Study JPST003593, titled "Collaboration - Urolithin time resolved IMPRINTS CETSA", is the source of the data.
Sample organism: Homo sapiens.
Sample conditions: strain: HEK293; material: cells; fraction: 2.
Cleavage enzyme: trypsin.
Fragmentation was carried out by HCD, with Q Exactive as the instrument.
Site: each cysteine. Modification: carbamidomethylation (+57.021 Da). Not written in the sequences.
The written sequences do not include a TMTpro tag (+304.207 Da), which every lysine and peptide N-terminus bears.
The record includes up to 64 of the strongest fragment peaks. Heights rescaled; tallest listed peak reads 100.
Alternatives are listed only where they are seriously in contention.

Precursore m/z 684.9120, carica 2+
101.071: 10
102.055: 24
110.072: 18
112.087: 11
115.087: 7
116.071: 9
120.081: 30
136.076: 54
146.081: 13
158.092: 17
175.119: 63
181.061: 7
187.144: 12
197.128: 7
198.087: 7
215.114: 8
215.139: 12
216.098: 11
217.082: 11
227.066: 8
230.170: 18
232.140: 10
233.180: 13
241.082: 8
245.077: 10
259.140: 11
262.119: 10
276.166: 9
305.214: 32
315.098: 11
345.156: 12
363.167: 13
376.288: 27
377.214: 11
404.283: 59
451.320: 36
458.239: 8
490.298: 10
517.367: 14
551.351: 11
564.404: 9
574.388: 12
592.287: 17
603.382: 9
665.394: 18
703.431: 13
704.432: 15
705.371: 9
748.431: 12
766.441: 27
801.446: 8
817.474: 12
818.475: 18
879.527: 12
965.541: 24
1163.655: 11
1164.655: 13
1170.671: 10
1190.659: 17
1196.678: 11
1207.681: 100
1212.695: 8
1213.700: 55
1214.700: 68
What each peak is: {"175.119": "y1", "404.283": "b1", "305.214": "cleaved tag", "120.081": "imm F", "766.441": "b4", "376.288": "a1", "965.541": "y8", "818.475": "y7", "665.394": "b3", "158.092": "y1-NH3", "704.432": "y6", "363.167": "int FNT", "748.431": "b4-H2O", "345.156": "int FNT-H2O", "879.527": "b5", "112.087": "imm R-NH3", "551.351": "b2", "259.140": "y2-NH3", "377.214": "y3", "490.298": "y4", "603.382": "y5", "276.166": "y2", "801.446": "y7-NH3"}
Call: VFNTILTTR
How sure: 99%
Mods: only the fixed ones
Mass error: -0.2 ppm
Backbone bonds with an ion: 8 of 8
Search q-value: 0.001
From protein: Annexin A1 (ANXA1, P04083)
Location: 220-228
Precursor neutral mass: 1367.809 Da